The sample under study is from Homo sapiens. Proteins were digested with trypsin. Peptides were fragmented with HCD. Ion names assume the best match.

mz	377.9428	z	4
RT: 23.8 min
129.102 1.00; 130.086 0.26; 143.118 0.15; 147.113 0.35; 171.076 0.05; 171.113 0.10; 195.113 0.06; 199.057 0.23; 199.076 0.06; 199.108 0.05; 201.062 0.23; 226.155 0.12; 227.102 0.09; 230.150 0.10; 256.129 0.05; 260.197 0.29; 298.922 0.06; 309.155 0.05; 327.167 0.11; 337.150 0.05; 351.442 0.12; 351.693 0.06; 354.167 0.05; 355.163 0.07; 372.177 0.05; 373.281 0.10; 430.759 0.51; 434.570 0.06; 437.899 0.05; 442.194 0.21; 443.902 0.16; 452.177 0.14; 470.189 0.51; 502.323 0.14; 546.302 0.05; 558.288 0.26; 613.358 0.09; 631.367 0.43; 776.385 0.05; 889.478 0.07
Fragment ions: y(1)-H2O+ 129.102; y(1)-NH3+ 130.086; y(1)+ 147.113; y(2)+ 260.197; internal EEI-H2O 354.167; internal EEI 372.177; y(3)+ 373.281; y(7)++ 430.759; y(4)+ 502.323; y(5)-H2O+ 613.358; y(5)+ 631.367
Proposed peptide: (ac)-M(ox)SEKDTKEEILK, 99%
Chemical formula: C63H109N15O25S
Monoisotopic mass: 1507.7440 Da
Precursor error: -1.2 ppm
Explained intensity: 49%
Observed mass: 1507.742 Da
Residues the ladder does not order: M1-D5, T6-K7